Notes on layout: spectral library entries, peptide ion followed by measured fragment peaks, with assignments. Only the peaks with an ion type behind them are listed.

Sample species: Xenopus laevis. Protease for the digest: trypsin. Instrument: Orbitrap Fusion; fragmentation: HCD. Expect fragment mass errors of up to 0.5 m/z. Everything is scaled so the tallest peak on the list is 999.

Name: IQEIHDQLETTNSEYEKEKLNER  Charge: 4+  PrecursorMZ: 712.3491
136.15; 238 = imm Y
157.04; 186 = y1-H2O
175.14; 205 = y1
225.16; 174 = b2-NH3
242.17; 338 = b2
343.15; 209 = a3
371.24; 142 = b3
418.19; 221 = y3
432.69; 302 = b7²⁺
531.26; 307 = y4
547.51; 186 = y13³⁺
770.08; 965 = y12²⁺
788.59; 940 = y6
789.44; 407 = y6 isotope
869.49; 673 = y21³⁺
935.73; 999 = y15²⁺
992.21; 312 = y16²⁺
1045.58; 229 = y8
1046.55; 134 = y8 isotope
1056.33; 123 = y17²⁺
1106.46; 134 = b9
1113.69; 449 = y18²⁺
1182.35; 176 = y19²⁺
1208.68; 127 = y9
Estimated confidence: near certain, 99%

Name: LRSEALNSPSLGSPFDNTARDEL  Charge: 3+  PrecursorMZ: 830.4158
270.20; 135 = b2
436.15; 117 = b8²⁺
557.39; 198 = b5
589.35; 307 = y10²⁺
687.35; 204 = y6-NH3
704.33; 159 = y6
705.30; 174 = b14²⁺ or b20³⁺
784.26; 284 = b7
818.26; 340 = y7
871.38; 419 = b8
933.36; 259 = y8
934.33; 169 = y8 isotope
1037.53; 156 = b10-H2O
1055.44; 354 = b10
1080.42; 177 = y9
1177.50; 999 = y10
1178.50; 472 = y10 isotope
1225.49; 275 = b12
1312.71; 278 = b13
1321.50; 338 = y12
1322.61; 319 = y12 isotope
Estimated confidence: near certain, 99%

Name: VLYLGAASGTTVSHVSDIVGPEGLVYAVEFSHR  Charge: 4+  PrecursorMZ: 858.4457
136.08; 749 = imm Y
175.16; 103 = y1
185.11; 671 = a2
213.11; 791 = b2
376.19; 553 = b3
377.21; 189 = b3 isotope
546.22; 196 = y4
554.36; 127 = y9²⁺
639.35; 119 = y11²⁺
675.26; 279 = y5
676.32; 150 = y5 isotope
752.58; 294 = y13²⁺
774.31; 342 = y6
780.99; 384 = y14²⁺
845.38; 489 = y7
846.49; 264 = y7 isotope
886.42; 153 = b18²⁺ or y25³⁺
988.34; 114 = y18²⁺
1008.44; 999 = y8
1009.40; 685 = y8 isotope
1107.42; 525 = y9
1108.54; 417 = y9 isotope
1220.61; 96 = y10 or b13
1277.68; 136 = y11
1372.39; 129 = y26²⁺
1560.74; 187 = y14
1561.82; 185 = y14 isotope
Estimated confidence: near certain, 99%

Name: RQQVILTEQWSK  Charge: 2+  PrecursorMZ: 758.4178
129.07; 878 = a1
146.98; 597 = y1
159.11; 716 = imm W
234.08; 999 = y2
403.17; 222 = y3-NH3
420.18; 516 = y3
512.30; 424 = b4
513.27; 189 = b4 isotope
531.12; 209 = y4-NH3
642.03; 327 = b10²⁺
738.42; 487 = b6
749.58; 790 = precursor-H2O²⁺
839.45; 318 = b7
951.51; 266 = b8-NH3
968.46; 658 = b8
1096.53; 570 = b9
1254.63; 232 = a10
1282.62; 274 = b10
1283.67; 222 = b10 isotope
Estimated confidence: near certain, 99%

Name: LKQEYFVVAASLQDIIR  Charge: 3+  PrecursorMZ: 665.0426
120.18; 387 = imm F
136.04; 354 = imm Y
175.12; 457 = y1
201.10; 212 = y3²⁺
242.10; 214 = b2
288.17; 190 = y2
401.29; 263 = y3
504.39; 136 = b8²⁺
516.25; 412 = y4
644.30; 884 = y5
675.06; 875 = b12²⁺
757.42; 450 = y6
758.40; 192 = y6 isotope
809.43; 381 = b6
810.43; 253 = b6 isotope
844.44; 999 = y7
845.46; 677 = y7 isotope
908.43; 634 = b7
915.48; 729 = y8
916.46; 491 = y8 isotope
986.56; 735 = y9
987.54; 473 = y9 isotope
1007.44; 249 = b8
1008.40; 132 = b8 isotope
1068.53; 84 = y10-NH3
1078.65; 92 = b9
1085.55; 258 = y10
1218.58; 68 = b11-H2O
1219.66; 60 = b11-H2O isotope
Estimated confidence: near certain, 99%